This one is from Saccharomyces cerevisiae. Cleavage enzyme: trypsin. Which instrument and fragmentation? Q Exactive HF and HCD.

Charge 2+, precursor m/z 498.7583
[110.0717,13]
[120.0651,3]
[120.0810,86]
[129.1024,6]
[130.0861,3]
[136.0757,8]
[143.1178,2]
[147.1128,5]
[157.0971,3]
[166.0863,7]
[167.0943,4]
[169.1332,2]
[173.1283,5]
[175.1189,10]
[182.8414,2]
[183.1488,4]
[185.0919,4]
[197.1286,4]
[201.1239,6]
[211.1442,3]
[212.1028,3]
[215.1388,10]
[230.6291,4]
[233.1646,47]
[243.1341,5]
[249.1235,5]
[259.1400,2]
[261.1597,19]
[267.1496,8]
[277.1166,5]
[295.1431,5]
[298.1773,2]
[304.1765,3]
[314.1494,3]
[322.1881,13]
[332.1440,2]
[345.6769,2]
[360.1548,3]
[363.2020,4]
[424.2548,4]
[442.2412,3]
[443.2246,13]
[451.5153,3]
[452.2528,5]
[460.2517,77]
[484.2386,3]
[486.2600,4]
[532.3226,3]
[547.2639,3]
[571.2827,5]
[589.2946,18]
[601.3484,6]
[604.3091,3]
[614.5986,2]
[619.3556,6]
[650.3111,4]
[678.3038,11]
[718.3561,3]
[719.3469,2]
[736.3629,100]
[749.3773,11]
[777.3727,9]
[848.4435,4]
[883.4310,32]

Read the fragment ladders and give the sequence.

Taking the precursor at m/z 498.7583 with its charge of 2+, we get a neutral mass of 995.502 Da.

Take water plus a proton (19.018) as the start and read the y series from the C-terminus:
y1 175.1189: +156.1011 = R
y3 363.2020: +188.0831 = a gap consistent with S + T
y4 460.2517: +97.0497 = P
y5 589.2946: +129.0429 = E
y6 736.3629: +147.0683 = F
y7 883.4310: +147.0681 = F
Final y -> MH+: 113.08 = L/I

Partial sequence: LFFEP<gap 188.0831>R. L = Leu or Ile.

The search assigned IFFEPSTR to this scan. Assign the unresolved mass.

188.0831: ST, 188.080 by calculation
The whole peptide comes to 995.508 Da, against 995.502 measured.

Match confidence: 90%
Annotation:
175.1189 y1
363.2020 y3
460.2517 y4
230.6291 y4²⁺
589.2946 y5
736.3629 y6
883.4310 y7
261.1597 b2
259.1400 y2-NH3
442.2412 y4-H2O
443.2246 y4-NH3
571.2827 y5-H2O
718.3561 y6-H2O
233.1646 a2
157.0971 internal PS-CO
185.0919 internal PS
249.1235 internal FE-CO
267.1496 internal FF-CO
277.1166 internal FE
295.1431 internal FF
120.0810 imm(F)